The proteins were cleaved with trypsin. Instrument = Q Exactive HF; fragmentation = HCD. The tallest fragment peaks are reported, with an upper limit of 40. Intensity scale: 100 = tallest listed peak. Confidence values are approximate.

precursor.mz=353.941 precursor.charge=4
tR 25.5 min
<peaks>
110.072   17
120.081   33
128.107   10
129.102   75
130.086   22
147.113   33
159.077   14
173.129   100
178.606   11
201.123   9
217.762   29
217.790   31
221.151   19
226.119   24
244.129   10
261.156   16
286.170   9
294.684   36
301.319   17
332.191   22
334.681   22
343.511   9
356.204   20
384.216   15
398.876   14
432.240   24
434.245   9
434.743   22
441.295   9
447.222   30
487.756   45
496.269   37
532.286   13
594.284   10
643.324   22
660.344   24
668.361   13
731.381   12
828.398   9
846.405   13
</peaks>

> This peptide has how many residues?
A total of 13 residues.

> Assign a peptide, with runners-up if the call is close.
SIQCLTVHRNGGK 99%

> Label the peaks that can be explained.
173.129 a2 | 129.102 y1-H2O | 147.113 y1 | 334.681 y6²⁺ | 130.086 y1-NH3 | 434.743 y8²⁺ | 110.072 imm. H | 261.156 y3 | 384.216 y7²⁺ | 668.361 y6 | 244.129 y3-NH3 | 201.123 b2
Likely interfering peptide: AQRLFDANK, charge 3, m/z 354.86; its peaks: 332.191 y3 | 356.204 b3 | 447.222 y4 | 731.381 b6